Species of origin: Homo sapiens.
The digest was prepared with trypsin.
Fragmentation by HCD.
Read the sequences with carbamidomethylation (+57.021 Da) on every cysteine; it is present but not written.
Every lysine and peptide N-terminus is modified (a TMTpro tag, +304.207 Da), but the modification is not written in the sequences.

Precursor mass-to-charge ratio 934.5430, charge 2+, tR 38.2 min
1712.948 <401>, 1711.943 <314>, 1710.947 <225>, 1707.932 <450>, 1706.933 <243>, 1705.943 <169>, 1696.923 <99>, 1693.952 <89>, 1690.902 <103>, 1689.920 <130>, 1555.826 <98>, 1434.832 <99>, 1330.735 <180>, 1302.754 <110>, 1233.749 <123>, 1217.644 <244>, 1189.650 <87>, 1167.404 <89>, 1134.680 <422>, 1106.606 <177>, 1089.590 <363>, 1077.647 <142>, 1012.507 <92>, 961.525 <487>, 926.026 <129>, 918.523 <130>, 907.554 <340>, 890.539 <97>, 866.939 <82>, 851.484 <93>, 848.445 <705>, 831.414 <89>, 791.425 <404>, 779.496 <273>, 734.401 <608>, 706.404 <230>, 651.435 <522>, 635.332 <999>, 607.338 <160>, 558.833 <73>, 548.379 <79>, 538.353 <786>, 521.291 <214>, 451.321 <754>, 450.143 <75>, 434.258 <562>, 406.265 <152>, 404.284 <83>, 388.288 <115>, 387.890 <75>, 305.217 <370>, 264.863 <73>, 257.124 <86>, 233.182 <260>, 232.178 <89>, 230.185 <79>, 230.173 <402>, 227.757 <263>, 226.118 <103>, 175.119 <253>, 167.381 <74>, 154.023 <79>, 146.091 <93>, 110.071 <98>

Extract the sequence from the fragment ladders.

The precursor ion at m/z 934.5430 carries charge 2+, so its neutral mass is 1867.071 Da.

y series, read from the C-terminus, beginning at water plus a proton (19.018):
y1 451.321: +432.303 = K(+304.21)
y2 538.353: +87.032 = S
y3 651.435: +113.082 = L/I
y4 779.496: +128.061 = Q
y5 907.554: +128.058 = Q
y(n) 1134.680: +227.126 = perhaps A + R, or L/I + N, or Q + V (order unknown)
y(n) 1233.749: +99.069 = V
y(n) 1434.832: +201.083 = perhaps N + S (order unknown)
Mass difference, last y ion to MH+: 433.25 = E with the terminal +304.21

b ions, from the N-terminus, starting at a proton (1.007):
b1 434.258: +433.251 = E with the terminal +304.21
b2 521.291: +87.033 = S
b3 635.332: +114.041 = N
b4 734.401: +99.069 = V
b5 791.425: +57.024 = G
b6 848.445: +57.020 = G
b7 961.525: +113.080 = L/I
b8 1089.590: +128.065 = Q
b9 1217.644: +128.054 = Q
b10 1330.735: +113.091 = L/I
Last b ion to whole peptide (MH+, less water): 519.33 = perhaps K(+304.21) + S (order unknown)

Answer: the peptide is ESNVGGIQQLSK, with calculated mass 1867.066 Da. Note that the steps do not separate L from I.

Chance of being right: 99%
Assignments: 451.321 is y1, 538.353 is y2, 651.435 is y3, 779.496 is y4, 907.554 is y5, 1134.680 is y8, 1233.749 is y9, 1434.832 is y11, 434.258 is b1, 521.291 is b2, 635.332 is b3, 734.401 is b4, 791.425 is b5, 848.445 is b6, 961.525 is b7, 1089.590 is b8, 1217.644 is b9, 1330.735 is b10, 558.833 is y8-H2O++, 831.414 is b6-NH3, 406.265 is a1, 607.338 is a3, 706.404 is a4, 1189.650 is a9, 926.026 is p-NH3++, 257.124 is internal QQ, 305.217 is whole tag